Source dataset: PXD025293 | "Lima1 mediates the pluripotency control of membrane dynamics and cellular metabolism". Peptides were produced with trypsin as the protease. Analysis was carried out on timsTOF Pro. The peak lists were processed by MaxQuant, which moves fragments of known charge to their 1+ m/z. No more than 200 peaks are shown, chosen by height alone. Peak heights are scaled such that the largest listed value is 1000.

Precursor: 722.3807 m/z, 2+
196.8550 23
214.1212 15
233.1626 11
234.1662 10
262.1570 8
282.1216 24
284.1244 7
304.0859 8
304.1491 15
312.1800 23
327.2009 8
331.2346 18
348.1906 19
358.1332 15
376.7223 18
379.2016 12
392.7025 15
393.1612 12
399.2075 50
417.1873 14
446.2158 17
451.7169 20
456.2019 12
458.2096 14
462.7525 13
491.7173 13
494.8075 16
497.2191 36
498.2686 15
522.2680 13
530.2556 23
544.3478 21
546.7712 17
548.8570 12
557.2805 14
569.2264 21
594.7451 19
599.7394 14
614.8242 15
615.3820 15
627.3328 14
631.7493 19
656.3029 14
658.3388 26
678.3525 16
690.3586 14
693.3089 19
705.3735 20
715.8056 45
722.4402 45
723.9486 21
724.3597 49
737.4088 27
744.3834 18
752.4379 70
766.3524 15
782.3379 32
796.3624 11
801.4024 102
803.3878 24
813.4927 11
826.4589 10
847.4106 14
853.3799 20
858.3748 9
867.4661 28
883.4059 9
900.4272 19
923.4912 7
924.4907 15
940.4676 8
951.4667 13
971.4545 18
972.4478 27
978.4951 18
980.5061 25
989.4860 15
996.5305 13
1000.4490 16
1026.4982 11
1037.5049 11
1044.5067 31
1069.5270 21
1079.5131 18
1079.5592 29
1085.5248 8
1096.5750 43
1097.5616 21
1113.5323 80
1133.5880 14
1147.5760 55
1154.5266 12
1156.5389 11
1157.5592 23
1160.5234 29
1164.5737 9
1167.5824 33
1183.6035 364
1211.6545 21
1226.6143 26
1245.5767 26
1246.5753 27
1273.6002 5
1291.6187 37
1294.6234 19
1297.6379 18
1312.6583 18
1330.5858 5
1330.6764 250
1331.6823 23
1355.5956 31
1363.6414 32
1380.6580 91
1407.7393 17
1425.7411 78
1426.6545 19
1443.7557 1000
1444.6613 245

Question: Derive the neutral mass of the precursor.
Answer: 1442.747 Da, found by subtracting 1.00728 from the m/z and multiplying the difference by 2.

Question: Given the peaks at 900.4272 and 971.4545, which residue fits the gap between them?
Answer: Between the peaks lies a gap of 71.0273, matching alanine (A), for which the residue mass is 71.0371.

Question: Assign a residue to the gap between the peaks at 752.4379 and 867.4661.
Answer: It works out to 115.0282, which fits aspartate (D) (residue mass 115.0269).

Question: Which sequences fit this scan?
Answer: {"IFSTQDHAAAAIAK": "near certain, 99%"}

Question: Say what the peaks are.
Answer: a2 = 233.1626, internal AAAI = 327.2009, y3 = 331.2346, b3 = 348.1906, y8++ = 376.7223, y10++ = 498.2686, y6 = 544.3478, y7 = 615.3820, y8 = 752.4379, y9 = 867.4661, b8-NH3 = 883.4059, b8 = 900.4272, b9 = 971.4545, y10-NH3 = 978.4951, y11-NH3 = 1079.5592, y11 = 1096.5750, b11 = 1113.5323, y12 = 1183.6035, b12 = 1226.6143, b13 = 1297.6379, y13-H2O = 1312.6583, y13 = 1330.6764, y13 13C = 1331.6823, precursor = 1443.7557

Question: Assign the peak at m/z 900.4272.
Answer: m/z: 900.4272 | Ion: b8 | Description: the first 8 residues (IFSTQDHA), charge 1+

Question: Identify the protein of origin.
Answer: Adenosylhomocysteinase (Ahcy, P50247), residues 81 to 94 (shared; other genes: 2).

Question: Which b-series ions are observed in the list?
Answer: b3, b8, b9, b11, b12 and b13.

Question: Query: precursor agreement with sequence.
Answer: The theoretical value, m/z 722.3832, yields a relative error of -3.4 ppm.